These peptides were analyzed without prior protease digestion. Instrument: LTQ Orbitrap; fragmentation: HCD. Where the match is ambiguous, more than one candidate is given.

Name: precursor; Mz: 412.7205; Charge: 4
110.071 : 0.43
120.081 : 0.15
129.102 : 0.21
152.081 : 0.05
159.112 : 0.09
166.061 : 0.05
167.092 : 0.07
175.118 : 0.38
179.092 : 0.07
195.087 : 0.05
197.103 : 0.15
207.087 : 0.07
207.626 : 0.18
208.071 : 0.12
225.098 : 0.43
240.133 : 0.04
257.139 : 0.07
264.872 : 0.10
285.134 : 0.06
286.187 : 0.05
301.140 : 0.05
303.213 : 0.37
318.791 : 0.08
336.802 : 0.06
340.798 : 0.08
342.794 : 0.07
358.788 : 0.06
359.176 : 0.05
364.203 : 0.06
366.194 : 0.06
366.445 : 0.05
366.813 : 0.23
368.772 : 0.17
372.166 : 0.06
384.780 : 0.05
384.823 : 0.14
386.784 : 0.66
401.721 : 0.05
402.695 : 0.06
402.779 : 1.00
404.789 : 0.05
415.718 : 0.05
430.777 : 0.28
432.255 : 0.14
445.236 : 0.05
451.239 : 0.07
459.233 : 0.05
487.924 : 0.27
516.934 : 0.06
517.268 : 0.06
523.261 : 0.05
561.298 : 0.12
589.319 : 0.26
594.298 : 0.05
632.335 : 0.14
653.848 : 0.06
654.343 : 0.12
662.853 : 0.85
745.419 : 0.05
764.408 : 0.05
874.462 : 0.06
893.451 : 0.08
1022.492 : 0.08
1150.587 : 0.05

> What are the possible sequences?
VSHFFRELAEEKR
Confidence: near certain

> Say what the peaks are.
110.071 is immonium H, 120.081 is immonium F, 159.112 is a2, 175.118 is y1, 197.103 is SH-28 internal, 207.087 is SH-18 internal, 207.626 is y3-18^2+, 225.098 is SH internal, 257.139 is HF-28 internal, 285.134 is HF internal, 286.187 is y2-17, 303.213 is y2, 366.194 is y11^4+, 366.445 is y11^4+ iso1, 372.166 is SHF internal, 432.255 is y3, 487.924 is y11^3+, 516.934 is y12^3+, 517.268 is y12^3+ iso1, 561.298 is y4, 589.319 is y9^2+, 632.335 is y5, 653.848 is y10-18^2+, 654.343 is y10-17^2+, 662.853 is y10^2+, 745.419 is y6, 874.462 is y7